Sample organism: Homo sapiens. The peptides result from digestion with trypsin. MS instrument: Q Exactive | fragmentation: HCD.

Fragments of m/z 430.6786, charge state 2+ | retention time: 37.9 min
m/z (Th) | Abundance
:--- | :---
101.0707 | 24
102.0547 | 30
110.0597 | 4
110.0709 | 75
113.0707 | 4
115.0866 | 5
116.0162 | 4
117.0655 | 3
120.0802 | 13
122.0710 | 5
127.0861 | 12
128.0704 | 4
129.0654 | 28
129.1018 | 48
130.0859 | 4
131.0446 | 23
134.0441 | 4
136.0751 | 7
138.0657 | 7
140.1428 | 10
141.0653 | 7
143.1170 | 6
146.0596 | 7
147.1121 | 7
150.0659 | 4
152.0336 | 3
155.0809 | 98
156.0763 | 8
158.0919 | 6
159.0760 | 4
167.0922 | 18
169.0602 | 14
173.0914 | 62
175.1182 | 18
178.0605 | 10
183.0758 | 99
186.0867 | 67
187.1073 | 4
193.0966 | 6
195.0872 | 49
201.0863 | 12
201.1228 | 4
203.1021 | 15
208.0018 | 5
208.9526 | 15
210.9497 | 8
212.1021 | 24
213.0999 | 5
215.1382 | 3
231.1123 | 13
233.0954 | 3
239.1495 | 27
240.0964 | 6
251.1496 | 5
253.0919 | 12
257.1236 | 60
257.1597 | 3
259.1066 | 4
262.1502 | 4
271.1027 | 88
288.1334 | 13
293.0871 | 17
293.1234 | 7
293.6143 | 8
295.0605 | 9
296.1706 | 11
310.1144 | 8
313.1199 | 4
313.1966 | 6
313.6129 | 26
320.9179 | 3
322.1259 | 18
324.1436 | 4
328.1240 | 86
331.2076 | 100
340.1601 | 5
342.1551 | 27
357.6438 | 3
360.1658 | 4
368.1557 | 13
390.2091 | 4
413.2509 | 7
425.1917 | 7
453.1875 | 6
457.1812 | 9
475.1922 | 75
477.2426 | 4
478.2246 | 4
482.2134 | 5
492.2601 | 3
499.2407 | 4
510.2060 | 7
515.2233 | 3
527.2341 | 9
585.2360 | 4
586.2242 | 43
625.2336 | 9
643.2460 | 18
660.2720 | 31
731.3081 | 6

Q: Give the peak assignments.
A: 134.0441 (y1 +D), 271.1027 (y2 +H), 328.1240 (y3 +G), 475.1922 (y4 +F), 660.2720 (y6 +GQ), 731.3081 (y7 +A), 201.0863 (b2 +EA), 253.0919 (y2-H2O), 310.1144 (y3-H2O), 457.1812 (y4-H2O), 585.2360 (y5-H2O), 586.2242 (y5-NH3), 293.1234 (y5-H2O^2), 293.6143 (y5-NH3^2), 643.2460 (y6-NH3), 322.1259 (y6-NH3^2), 357.6438 (y7-NH3^2), 183.0758 (b2-H2O), 240.0964 (b3-H2O), 368.1557 (b4-H2O), 515.2233 (b5-H2O), 102.0547 (a1), 173.0914 (a2), 129.0654 (internal AG), 158.0919 (internal GQ-CO), 167.0922 (internal GH-CO), 186.0867 (internal GQ), 195.0872 (internal GH), 257.1236 (internal AGQ), 342.1551 (internal FGH), 101.0707 (Imm-Q), 110.0709 (Imm-H), 120.0802 (Imm-F)

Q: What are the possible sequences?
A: EAGQFGHD
Posterior probability: 99%

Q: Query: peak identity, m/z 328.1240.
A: The ion observed at m/z 328.1240 is y3. It represents the last 3 residues (GHD), charge 1+.